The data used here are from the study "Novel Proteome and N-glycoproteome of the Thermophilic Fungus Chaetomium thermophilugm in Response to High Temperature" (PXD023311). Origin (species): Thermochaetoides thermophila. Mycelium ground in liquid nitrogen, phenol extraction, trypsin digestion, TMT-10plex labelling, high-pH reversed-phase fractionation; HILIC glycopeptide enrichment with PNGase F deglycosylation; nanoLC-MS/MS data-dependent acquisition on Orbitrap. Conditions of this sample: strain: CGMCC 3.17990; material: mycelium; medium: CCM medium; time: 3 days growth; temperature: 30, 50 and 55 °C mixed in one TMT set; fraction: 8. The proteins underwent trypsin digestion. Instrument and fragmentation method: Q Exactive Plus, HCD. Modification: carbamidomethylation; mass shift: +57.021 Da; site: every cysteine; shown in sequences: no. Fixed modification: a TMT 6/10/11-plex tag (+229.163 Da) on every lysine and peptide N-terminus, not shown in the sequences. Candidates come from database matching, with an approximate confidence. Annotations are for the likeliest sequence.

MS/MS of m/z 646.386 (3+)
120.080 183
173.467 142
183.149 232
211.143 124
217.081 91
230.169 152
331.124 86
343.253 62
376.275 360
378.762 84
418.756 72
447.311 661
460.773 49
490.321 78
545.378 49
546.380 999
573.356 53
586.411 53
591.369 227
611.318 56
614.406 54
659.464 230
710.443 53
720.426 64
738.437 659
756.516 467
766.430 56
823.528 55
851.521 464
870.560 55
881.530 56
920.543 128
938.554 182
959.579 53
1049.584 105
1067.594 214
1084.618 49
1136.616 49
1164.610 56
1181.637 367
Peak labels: 376.275 (y1); 447.311 (y2); 546.380 (y3); 659.464 (y4); 756.516 (y5); 378.762 (y5^2+); 870.560 (y6); 343.253 (b1); 490.321 (b2); 591.369 (b3); 738.437 (b4); 851.521 (b5); 938.554 (b6); 1067.594 (b7); 1181.637 (b8); 573.356 (b3-H2O); 720.426 (b4-H2O); 920.543 (b6-H2O); 1049.584 (b7-H2O); 1164.610 (b8-NH3); 710.443 (a4); 823.528 (a5); 183.149 (PI-CO internal); 211.143 (PI internal); 217.081 (SE internal); 331.124 (SEN internal); 120.080 (F immonium); 230.169 (tag ion)
ID: LFTFISENPIVAK, 0.99
Mods: only the fixed ones
Elemental formula: C87[13C]8H151N17[15N]2O23
Calculated monoisotopic mass: 1936.1439 Da
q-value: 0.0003
Precursor neutral mass: 1936.136 Da
Order taken from the database: none